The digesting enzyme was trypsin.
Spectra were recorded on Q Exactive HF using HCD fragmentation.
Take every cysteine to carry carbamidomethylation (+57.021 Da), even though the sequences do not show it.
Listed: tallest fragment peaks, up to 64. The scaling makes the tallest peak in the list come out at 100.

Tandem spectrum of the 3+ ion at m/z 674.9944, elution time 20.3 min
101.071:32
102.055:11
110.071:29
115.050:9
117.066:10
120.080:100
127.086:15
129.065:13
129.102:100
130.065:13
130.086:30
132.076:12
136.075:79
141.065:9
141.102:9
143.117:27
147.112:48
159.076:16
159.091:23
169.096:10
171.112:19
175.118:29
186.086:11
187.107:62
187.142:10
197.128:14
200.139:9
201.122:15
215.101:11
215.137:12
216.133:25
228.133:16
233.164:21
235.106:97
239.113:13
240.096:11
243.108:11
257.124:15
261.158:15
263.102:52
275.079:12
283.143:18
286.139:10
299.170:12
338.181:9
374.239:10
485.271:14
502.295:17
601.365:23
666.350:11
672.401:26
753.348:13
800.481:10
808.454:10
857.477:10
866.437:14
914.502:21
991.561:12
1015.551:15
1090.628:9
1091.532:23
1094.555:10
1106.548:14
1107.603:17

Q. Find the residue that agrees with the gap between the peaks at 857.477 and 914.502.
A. gap=57.025; residue=glycine (G); residue mass=57.021

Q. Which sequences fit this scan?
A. DFVNCMGALTGGQAVQQVK
ID confidence: almost certain

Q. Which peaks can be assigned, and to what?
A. 147.112 [y1 +K] | 374.239 [y3 +QV] | 502.295 [y4 +Q] | 601.365 [y5 +V] | 672.401 [y6 +A] | 857.477 [y8 +GQ] | 914.502 [y9 +G] | 1015.551 [y10 +T] | 263.102 [b2 +DF] | 129.102 [y1-18] | 130.086 [y1-17] | 485.271 [y4-17] | 235.106 [a2] | 243.108 [int(GGQ)] | 257.124 [int(GQA)] | 299.170 [int(QAV)] | 101.071 [imm(Q)] | 120.080 [imm(F)]

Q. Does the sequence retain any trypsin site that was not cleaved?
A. Missed cleavages: none.

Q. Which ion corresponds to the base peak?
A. The peak at m/z 120.080 is the ion imm(F), which here means the immonium ion of phenylalanine.